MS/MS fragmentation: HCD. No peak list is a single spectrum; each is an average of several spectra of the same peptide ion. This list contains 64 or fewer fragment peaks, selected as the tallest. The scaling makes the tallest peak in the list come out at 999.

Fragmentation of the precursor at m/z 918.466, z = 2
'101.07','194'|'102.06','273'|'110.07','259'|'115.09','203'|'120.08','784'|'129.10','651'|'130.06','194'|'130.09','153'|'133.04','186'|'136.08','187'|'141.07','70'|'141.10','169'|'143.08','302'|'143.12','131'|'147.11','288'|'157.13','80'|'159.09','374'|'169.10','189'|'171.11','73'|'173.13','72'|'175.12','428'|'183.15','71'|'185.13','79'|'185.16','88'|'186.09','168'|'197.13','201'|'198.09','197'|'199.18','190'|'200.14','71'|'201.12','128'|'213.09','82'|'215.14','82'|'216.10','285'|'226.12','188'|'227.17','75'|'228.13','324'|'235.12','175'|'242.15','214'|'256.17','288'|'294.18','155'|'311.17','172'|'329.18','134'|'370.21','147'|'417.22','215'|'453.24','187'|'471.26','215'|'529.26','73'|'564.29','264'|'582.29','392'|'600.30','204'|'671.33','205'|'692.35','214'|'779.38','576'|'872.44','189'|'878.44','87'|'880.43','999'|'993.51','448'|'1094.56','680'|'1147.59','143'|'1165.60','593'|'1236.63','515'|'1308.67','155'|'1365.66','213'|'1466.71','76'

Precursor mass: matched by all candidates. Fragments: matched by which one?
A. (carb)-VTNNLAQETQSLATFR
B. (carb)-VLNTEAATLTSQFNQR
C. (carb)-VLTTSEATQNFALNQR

Candidate B. Number of matched b and y ions: 2 for A, 18 for B and 4 for C.

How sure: 0.99
Annotated peaks: y1 = 175.12 | y3 = 417.22 | y4 = 564.29 | y5 = 692.35 | y6 = 779.38 | y7 = 880.43 | y8 = 993.51 | y9 = 1094.56 | y10 = 1165.60 | y11 = 1236.63 | y12 = 1365.66 | y13 = 1466.71 | b1 = 143.08 | b2 = 256.17 | b3 = 370.21 | b4 = 471.26 | b5 = 600.30 | b6 = 671.33 | y10-H2O = 1147.59 | b4-H2O = 453.24 | b5-H2O = 582.29 | a1 = 115.09 | int(TL-H2O) = 197.13 | int(NT-H2O) = 198.09 | int(LN-CO) = 200.14 | int(TL) = 215.14 | int(NT) = 216.10 | int(LN) = 228.13 | int(LNT-H2O) = 311.17 | int(LNT) = 329.18 | immonium Q = 101.07 | immonium E = 102.06 | immonium F = 120.08